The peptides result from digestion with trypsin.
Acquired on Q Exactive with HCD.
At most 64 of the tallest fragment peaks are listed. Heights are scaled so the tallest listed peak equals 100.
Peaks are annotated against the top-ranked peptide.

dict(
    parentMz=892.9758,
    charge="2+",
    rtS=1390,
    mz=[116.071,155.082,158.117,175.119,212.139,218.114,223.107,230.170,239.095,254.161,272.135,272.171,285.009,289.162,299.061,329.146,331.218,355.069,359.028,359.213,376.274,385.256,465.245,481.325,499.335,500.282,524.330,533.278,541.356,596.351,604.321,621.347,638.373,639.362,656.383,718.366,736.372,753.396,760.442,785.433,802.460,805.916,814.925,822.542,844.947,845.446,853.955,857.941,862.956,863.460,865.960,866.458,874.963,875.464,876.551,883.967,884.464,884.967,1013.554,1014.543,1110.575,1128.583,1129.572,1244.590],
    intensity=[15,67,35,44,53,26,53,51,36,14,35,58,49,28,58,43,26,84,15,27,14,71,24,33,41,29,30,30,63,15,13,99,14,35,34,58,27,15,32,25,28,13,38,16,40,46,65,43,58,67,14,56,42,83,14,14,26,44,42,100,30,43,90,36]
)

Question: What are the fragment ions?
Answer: y1 at 175.12 | y2 at 272.17 | y3 at 385.26 | y4 at 541.36 | y5 at 656.38 | b1 at 359.21 | b3 at 533.28 | b5 at 802.46 | b7 at 1014.54 | b8 at 1129.57 | b9 at 1244.59 | b12(2+) at 805.92 | y2-18 at 254.16 | y4-17 at 524.33 | y5-18 at 638.37 | y5-17 at 639.36 | y6-18 at 753.40 | b5-17 at 785.43 | a1 at 331.22 | parent-18(2+) at 883.97 | parent-17(2+) at 884.46 | intact tag at 230.17 | parent-17(2+) 13C at 884.97

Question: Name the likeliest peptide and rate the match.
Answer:
  (tmt)-ESSLRPDDDRIPR | 99%